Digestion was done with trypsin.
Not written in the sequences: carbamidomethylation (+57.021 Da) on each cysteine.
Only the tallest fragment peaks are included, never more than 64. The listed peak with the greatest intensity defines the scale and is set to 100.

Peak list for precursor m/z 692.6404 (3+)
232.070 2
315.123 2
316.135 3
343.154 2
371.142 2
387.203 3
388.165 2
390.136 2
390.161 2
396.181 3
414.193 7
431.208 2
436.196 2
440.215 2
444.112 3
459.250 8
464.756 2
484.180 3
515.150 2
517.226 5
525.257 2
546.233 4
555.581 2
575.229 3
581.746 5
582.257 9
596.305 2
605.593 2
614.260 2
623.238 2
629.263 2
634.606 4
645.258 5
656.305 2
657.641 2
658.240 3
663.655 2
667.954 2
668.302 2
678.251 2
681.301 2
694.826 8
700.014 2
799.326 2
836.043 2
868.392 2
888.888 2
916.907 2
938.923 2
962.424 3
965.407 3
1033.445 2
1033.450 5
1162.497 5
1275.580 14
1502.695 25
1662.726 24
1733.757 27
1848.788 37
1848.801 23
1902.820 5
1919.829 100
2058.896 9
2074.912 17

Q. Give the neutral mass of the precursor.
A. Applying (m/z − 1.00728) × 3 yields 2074.899 Da.

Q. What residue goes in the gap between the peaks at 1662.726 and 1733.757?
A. The two peaks differ by 71.031; this matches alanine (A), residue mass 71.037.

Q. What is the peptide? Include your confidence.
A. GVADACNLLEYCNHPGGTK
Reliability: 99%
Alternatives: none in contention

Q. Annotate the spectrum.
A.
343.154 b4+
388.165 internal CNL
396.181 b5-H2O+
414.193 b5+
459.250 y5+
517.226 y9++
581.746 y10++
596.305 y6+
694.826 y12++
965.407 b18++
1033.450 y9+
1162.497 y10+
1275.580 y11+
1502.695 y13+
1662.726 y14+
1733.757 y15+
1848.801 y16+
1902.820 y17-NH3+
1919.829 y17+

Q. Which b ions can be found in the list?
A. b4, b5 and b18.

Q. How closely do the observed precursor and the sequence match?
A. theoretical_mz=692.6473; error=-10.0 ppm.

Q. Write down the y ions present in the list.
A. y5, y6, y9, y10, y11, y12, y13, y14, y15, y16 and y17.

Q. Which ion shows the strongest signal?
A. Assignment for m/z 1919.829: y17+, i.e. the last 17 residues (ADACNLLEYCNHPGGTK), charge 1+.